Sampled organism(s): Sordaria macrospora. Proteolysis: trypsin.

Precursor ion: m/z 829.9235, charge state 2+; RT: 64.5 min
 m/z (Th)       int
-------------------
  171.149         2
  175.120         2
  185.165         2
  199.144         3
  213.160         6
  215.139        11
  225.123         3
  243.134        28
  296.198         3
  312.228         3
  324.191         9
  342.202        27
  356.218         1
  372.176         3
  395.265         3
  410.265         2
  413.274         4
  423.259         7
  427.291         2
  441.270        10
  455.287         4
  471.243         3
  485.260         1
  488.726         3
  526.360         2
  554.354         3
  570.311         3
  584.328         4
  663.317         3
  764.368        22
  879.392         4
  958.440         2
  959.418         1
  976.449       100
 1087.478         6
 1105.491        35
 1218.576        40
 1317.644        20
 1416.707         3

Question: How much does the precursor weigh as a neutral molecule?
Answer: 1657.832 Da [(m/z − 1.00728) × 2].

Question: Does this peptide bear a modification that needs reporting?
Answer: No, none to report.

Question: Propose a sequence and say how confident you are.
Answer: ELVVLEPDTGSGWTR
Assignment confidence: 99%
Lower-ranked matches: none in contention

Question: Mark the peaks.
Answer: 175.120 (y_1), 663.317 (y_6), 764.368 (y_7), 879.392 (y_8), 976.449 (y_9), 488.726 (y_9++), 1105.491 (y_10), 1218.576 (y_11), 1317.644 (y_12), 1416.707 (y_13), 243.134 (b_2), 342.202 (b_3), 441.270 (b_4), 554.354 (b_5), 958.440 (y_9-H2O), 959.418 (y_9-NH3), 1087.478 (y_10-H2O), 225.123 (b_2-H2O), 324.191 (b_3-H2O), 423.259 (b_4-H2O), 215.139 (a_2), 413.274 (a_4), 526.360 (a_5), 171.149 (int(VV-CO)), 185.165 (int(LV-CO)), 199.144 (int(VV)), 213.160 (int(LV)), 312.228 (int(LVV))

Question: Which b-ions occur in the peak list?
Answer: b2, b3, b4 and b5.

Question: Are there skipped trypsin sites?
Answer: No.

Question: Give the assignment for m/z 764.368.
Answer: The ion y_7 gives the peak at m/z 764.368; it corresponds to the last 7 residues (TGSGWTR), charge 1+.